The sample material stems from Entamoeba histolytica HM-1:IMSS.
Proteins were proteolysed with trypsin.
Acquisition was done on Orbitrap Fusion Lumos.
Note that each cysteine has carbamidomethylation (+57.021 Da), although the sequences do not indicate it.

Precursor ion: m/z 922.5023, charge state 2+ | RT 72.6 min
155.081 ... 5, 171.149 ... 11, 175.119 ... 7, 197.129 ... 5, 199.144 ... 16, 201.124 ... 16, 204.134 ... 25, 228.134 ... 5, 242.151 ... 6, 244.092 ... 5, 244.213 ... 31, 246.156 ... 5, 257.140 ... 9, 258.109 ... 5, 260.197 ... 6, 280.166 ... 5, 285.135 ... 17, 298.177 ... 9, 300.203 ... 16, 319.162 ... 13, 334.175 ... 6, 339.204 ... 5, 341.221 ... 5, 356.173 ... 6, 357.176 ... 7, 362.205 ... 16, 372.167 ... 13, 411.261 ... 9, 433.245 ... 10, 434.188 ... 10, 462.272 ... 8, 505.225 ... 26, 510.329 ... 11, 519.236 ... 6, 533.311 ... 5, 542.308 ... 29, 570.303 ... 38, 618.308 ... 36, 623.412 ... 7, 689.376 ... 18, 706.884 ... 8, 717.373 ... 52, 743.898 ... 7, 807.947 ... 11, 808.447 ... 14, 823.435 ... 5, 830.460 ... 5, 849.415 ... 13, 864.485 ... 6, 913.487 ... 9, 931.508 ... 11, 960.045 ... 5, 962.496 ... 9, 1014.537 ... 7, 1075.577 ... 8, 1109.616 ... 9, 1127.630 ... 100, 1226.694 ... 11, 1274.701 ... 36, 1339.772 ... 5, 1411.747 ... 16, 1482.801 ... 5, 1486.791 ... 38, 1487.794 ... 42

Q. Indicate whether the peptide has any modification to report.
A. No modifications to list.

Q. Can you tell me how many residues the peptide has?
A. Its length is 17 residues.

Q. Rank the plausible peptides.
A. VVYAHFPVTLVIADDGK
Certainty: secure
Competing matches: none

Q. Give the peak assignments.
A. 171.149 a(2), 197.129 PV internal, 199.144 b(2), 201.124 VT internal, 204.134 y(2), 257.140 HF-CO internal, 280.166 PVT-H2O internal, 285.135 HF internal, 298.177 PVT internal, 319.162 y(3), 334.175 VYA internal, 356.173 AHF internal, 362.205 b(3), 372.167 YAH internal, 411.261 PVTL internal, 433.245 b(4), 434.188 y(4), 505.225 y(5), 510.329 PVTLV internal, 519.236 YAHF internal, 542.308 a(5), 570.303 b(5), 618.308 y(6), 623.412 PVTLVI internal, 689.376 a(6), 717.373 b(6), 823.435 y(15)++, 830.460 y(8), 913.487 b(8), 931.508 y(9), 1014.537 b(9), 1109.616 b(10)-H2O, 1127.630 b(10), 1226.694 b(11), 1274.701 y(12), 1339.772 b(12), 1411.747 y(13), 1482.801 y(14)

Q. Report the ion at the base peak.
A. m/z: 1127.630 | Ion: b(10) | Description: the first 10 residues (VVYAHFPVTL), charge 1+

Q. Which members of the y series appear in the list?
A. y2, y3, y4, y5, y6, y8, y9, y12, y13, y14 and y15.